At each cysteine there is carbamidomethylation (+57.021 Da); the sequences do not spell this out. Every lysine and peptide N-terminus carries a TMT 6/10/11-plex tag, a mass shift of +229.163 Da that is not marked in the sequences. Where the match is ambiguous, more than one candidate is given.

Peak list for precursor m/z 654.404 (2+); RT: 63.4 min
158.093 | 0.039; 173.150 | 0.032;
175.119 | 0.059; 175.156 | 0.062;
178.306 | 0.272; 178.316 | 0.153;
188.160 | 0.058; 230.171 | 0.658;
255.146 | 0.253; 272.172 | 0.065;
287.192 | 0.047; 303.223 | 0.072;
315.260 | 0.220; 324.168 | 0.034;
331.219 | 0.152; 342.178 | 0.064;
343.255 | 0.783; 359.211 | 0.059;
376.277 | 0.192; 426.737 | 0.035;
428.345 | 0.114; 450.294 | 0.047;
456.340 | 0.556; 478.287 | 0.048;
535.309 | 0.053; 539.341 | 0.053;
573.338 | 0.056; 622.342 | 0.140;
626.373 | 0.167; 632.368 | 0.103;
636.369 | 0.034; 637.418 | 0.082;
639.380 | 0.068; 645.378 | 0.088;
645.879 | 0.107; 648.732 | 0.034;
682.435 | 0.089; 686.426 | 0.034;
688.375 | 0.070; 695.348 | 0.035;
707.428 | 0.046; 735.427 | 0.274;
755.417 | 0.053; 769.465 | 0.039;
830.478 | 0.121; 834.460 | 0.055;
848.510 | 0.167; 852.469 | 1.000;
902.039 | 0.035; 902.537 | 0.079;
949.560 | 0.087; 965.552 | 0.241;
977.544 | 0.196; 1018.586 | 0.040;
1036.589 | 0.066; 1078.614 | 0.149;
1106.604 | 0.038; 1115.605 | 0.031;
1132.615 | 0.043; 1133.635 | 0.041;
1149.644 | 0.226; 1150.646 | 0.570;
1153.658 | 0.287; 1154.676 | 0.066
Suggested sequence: LLPESYK
Confidence: 0.99
Could also be: -
PTMs: only the fixed ones; Monoisotopic mass: 1306.7902 Da; Share of listed intensity explained: 46%; Neutral mass: 1306.793 Da
Identified fragments: y1+ 376.277 | y2+ 539.341 | y3+ 626.373 | y4+ 755.417 | y5+ 852.469 | y5++ 426.737 | y6+ 965.552 | b1+ 343.255 | b2+ 456.340 | b4+ 682.435 | b5+ 769.465 | y5-H2O+ 834.460 | a1+ 315.260 | a2+ 428.345 | cleaved tag 230.171
Likely co-fragmented peptide: TFGSIITSPR (2+, m/z 654.38): y1+ 175.119 | y2+ 272.172 | b2+ 478.287 | b3+ 535.309 | y5+ 573.338 | b4+ 622.342 | y6+ 686.426 | b5+ 735.427 | y8+ 830.478 | b6+ 848.510 | b7+ 949.560 | y9+ 977.544 | b8+ 1036.589

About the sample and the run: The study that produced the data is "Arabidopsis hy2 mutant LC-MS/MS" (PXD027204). The sample was taken from Arabidopsis thaliana. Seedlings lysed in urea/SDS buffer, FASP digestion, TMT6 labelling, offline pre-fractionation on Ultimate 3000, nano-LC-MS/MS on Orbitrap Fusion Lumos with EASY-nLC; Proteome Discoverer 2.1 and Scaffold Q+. The sample: strain: Col-4; material: seedlings; genotype: wild type; medium: half-strength Murashige and Skoog, 1% sucrose, agar; fraction: 5. Proteins were digested with trypsin. Spectra from Orbitrap Fusion Lumos, fragmentation method HCD.